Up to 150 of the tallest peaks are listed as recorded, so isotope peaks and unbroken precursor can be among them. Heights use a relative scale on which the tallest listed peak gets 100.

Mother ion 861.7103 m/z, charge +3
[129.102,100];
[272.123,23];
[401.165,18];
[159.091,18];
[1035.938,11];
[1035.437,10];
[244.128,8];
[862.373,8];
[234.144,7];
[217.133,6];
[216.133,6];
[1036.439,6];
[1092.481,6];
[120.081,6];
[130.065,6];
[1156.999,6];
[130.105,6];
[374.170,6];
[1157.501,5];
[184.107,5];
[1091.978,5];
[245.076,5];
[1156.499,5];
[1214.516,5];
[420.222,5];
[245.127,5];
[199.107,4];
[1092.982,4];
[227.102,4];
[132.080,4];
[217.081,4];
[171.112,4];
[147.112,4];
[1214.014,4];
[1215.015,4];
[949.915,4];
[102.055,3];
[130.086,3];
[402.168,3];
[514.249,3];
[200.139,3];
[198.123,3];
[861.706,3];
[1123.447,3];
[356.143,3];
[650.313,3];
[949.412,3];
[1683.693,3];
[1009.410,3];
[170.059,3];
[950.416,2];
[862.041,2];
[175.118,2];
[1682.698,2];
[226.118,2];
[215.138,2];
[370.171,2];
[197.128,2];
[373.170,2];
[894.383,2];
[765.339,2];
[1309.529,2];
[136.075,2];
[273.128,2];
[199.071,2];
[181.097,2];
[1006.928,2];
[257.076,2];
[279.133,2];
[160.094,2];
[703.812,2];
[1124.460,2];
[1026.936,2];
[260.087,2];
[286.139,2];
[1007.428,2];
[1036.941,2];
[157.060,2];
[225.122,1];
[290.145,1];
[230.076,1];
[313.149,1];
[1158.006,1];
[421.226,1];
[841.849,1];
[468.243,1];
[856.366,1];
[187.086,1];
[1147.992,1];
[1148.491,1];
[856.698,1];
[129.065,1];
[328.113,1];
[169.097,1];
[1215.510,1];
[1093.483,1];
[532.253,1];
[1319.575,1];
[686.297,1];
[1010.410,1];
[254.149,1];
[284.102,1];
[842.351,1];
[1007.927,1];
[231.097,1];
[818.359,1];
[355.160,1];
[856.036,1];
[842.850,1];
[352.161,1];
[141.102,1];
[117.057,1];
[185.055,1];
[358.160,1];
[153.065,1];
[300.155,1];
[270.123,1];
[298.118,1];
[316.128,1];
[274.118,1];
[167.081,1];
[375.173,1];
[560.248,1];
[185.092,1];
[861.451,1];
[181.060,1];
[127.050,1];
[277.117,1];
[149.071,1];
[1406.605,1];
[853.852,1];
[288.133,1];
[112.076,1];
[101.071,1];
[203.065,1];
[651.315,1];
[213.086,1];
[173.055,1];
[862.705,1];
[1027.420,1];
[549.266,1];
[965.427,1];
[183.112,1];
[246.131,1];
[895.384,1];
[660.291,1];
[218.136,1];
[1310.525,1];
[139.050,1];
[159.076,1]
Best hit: (+57.02)-VDELGDSKPFEWNDEDTEWSK, highly likely
Elemental formula: C113H159N27O43; Calculated monoisotopic mass: 2582.1085 Da; Precursor error: +0.2 ppm; Explained intensity: 79%; Cleavages seen: 17 of 20; Observed mass: 2582.109 Da; Order taken from the database: S7-K8, P9-E11
Ion assignments:
E immonium	102.055
F immonium	120.081
a1	129.102
y1-17	130.086
a1 M+1	130.105
y1	147.112
W immonium	159.091
W immonium M+1	160.094
internal LG	171.112
internal GD	173.055
internal DS-18	185.055
internal DT-18	199.071
internal DS	203.065
internal TE-18	213.086
y2-18	216.133
internal DT	217.081
internal PF-28	217.133
internal PF-28 M+1	218.136
internal ND	230.076
internal TE	231.097
y2	234.144
a2	244.128
internal DE	245.076
internal PF	245.127
internal PF M+1	246.131
internal GDS	260.087
b2	272.123
b2 M+1	273.128
internal WS	274.118
internal FE	277.117
internal LGD	286.139
internal EW-28	288.133
internal EW-18	298.118
internal ELG	300.155
internal EW	316.128
internal DEL	358.160
a3	373.170
y6-18^2	374.170
b3	401.165
b3 M+1	402.168
y3	420.222
y3 M+1	421.226
b4	514.249
y4	549.266
internal PFEW	560.248
y5	650.313
y5 M+1	651.315
b6	686.297
y6	765.339
y13^2	841.849
y13^2 M+1	842.351
y13^2 M+2	842.850
p-17^3	856.036
p-17^3 M+1	856.366
p-17^3 M+2	856.698
p^3	861.706
p^3 M+1	862.041
y7	894.383
y7 M+1	895.384
y15^2	949.412
y15^2 M+1	949.915
y15^2 M+2	950.416
y16^2	1006.928
y16^2 M+1	1007.428
y16^2 M+2	1007.927
y8	1009.410
y8 M+1	1010.410
y17^2	1035.437
y17^2 M+1	1035.938
y17^2 M+2	1036.439
y17^2 M+3	1036.941
y18^2	1091.978
y18^2 M+1	1092.481
y18^2 M+2	1092.982
y18^2 M+3	1093.483
y9	1123.447
y9 M+1	1124.460
y19-17^2	1147.992
y19-17^2 M+1	1148.491
y19^2	1156.499
y19^2 M+1	1156.999
y19^2 M+2	1157.501
y19^2 M+3	1158.006
y20^2	1214.014
y20^2 M+1	1214.516
y20^2 M+2	1215.015
y20^2 M+3	1215.510
y10	1309.529
y10 M+1	1310.525
y13	1682.698
y13 M+1	1683.693

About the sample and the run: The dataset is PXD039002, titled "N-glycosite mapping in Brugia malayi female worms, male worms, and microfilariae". Taxonomy: Brugia malayi. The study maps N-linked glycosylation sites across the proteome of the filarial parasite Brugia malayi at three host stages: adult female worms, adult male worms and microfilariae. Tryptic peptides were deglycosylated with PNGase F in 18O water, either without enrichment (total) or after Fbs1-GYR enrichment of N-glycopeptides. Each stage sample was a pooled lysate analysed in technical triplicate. Recorded for this sample: material: microfilariae; time: microfilariae; treatment: PNGase F deglycosylation in 18O water; extract: total tryptic peptides (no enrichment). enzyme=trypsin. The fragmentation method was HCD, and the measurements were made on Q Exactive.